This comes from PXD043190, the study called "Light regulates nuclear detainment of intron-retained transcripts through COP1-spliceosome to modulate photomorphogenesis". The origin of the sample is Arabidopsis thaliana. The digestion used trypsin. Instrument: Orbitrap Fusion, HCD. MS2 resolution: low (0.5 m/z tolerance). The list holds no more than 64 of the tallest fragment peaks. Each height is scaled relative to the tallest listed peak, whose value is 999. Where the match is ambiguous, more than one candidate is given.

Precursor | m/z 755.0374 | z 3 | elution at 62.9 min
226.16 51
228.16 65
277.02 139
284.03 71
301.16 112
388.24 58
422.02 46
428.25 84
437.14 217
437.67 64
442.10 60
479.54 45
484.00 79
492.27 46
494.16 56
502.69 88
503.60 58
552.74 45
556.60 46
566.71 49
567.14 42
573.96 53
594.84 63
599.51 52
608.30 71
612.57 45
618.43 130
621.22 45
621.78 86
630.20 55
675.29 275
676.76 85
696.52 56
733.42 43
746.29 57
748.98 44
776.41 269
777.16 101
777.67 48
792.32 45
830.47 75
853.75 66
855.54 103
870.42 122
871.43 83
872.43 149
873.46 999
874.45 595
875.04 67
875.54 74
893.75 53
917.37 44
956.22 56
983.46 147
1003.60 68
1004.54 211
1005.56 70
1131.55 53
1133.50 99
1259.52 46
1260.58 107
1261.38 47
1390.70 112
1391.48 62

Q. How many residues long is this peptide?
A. It has 20 residues.

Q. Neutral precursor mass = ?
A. With 1.00728 as the proton mass, (m/z − 1.00728) × 3 = 2262.090 Da.

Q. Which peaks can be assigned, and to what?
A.
284.03: b2-17
301.16: b2
388.24: b3
437.14: y9^2
492.27: b8^2
502.69: y10^2
618.43: y6
621.78: b10-17^2 or b10-18^2
675.29: y7
776.41: y8
855.54: y9-18
870.42: b7
871.43: b7 iso1
873.46: y9
874.45: y9 iso1
983.46: b8
1004.54: y10
1005.56: y10 iso1
1133.50: y11
1259.52: b10
1390.70: b11

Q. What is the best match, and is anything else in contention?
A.
#1 WNSPKEQIFEMPTGGAAIMR - very strong

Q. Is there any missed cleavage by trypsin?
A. 1 missed, following K5.

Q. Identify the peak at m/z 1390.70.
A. mz=1390.70; ion=b11; description=the first 11 residues (WNSPKEQIFEM), charge 1+

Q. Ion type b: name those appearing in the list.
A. b2, b3, b7, b8, b10 and b11.

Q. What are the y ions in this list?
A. y6, y7, y8, y9, y10 and y11.